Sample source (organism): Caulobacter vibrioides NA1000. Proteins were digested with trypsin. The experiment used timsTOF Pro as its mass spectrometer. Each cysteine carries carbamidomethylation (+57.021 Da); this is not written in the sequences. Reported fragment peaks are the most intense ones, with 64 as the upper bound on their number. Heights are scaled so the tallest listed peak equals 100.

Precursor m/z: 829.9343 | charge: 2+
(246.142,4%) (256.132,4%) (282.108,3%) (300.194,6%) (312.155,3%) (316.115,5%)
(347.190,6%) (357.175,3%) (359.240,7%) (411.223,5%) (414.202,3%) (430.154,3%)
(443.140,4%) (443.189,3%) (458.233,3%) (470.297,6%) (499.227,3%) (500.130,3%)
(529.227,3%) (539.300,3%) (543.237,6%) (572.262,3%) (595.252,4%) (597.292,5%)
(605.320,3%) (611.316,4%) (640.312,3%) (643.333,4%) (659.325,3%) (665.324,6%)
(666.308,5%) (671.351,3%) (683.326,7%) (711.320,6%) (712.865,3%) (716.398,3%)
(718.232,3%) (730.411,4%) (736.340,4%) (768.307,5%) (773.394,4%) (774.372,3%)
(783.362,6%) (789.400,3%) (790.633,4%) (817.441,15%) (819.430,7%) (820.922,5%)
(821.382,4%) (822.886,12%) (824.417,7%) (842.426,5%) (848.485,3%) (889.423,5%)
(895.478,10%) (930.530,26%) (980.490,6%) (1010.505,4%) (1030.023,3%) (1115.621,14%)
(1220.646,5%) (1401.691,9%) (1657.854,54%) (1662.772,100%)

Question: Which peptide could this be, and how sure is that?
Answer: LGGEGQ(+0.98)SVLSLEEALR
Match confidence: very high

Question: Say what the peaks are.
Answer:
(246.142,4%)[none] (256.132,4%)[none] (282.108,3%)[none] (300.194,6%)[none] (312.155,3%)[none] (316.115,5%)[none]
(347.190,6%)[none] (357.175,3%)[b4] (359.240,7%)[y3] (411.223,5%)[none] (414.202,3%)[b5] (430.154,3%)[none]
(443.140,4%)[none] (443.189,3%)[none] (458.233,3%)[none] (470.297,6%)[none] (499.227,3%)[none] (500.130,3%)[none]
(529.227,3%)[none] (539.300,3%)[none] (543.237,6%)[b6] (572.262,3%)[none] (595.252,4%)[none] (597.292,5%)[none]
(605.320,3%)[none] (611.316,4%)[none] (640.312,3%)[none] (643.333,4%)[y12-NH3++] (659.325,3%)[none] (665.324,6%)[none]
(666.308,5%)[none] (671.351,3%)[none] (683.326,7%)[none] (711.320,6%)[none] (712.865,3%)[none] (716.398,3%)[none]
(718.232,3%)[none] (730.411,4%)[y6] (736.340,4%)[none] (768.307,5%)[none] (773.394,4%)[y15++] (774.372,3%)[none]
(783.362,6%)[none] (789.400,3%)[none] (790.633,4%)[none] (817.441,15%)[y7] (819.430,7%)[none] (820.922,5%)[precursor-H2O++]
(821.382,4%)[none] (822.886,12%)[none] (824.417,7%)[b9-H2O] (842.426,5%)[b9] (848.485,3%)[none] (889.423,5%)[none]
(895.478,10%)[none] (930.530,26%)[y8] (980.490,6%)[none] (1010.505,4%)[none] (1030.023,3%)[none] (1115.621,14%)[none]
(1220.646,5%)[none] (1401.691,9%)[none] (1657.854,54%)[none] (1662.772,100%)[none]

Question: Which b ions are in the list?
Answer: b4, b5, b6 and b9.